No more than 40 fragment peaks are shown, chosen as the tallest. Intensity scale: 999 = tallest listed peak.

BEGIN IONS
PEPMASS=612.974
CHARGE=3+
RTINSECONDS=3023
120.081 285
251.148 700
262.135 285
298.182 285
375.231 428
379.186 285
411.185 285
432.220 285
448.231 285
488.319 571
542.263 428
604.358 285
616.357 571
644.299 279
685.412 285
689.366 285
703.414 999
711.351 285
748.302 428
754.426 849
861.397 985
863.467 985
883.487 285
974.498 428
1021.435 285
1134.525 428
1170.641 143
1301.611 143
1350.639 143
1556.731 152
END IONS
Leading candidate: IHQYFGDLC(cam)SQLLSR
Confidence in the match: 99%
Modifications: carbamidomethylation on C9
Formula: C81H125N23O24S
Explained intensity: 62%
Bond coverage: 9 of 14
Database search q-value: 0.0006
Observed mass: 1835.900 Da
Peaks accounted for: y6 at 703.41, b7 at 861.40, y7 at 863.47, b2 at 251.15, y4 at 488.32, y5 at 616.36, y3 at 375.23, b4 at 542.26, b8 at 974.50, b9 at 1134.53, imm. F at 120.08, y7(2+) at 432.22, y6-18 at 685.41, b5 at 689.37

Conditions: The proteins had been digested by trypsin.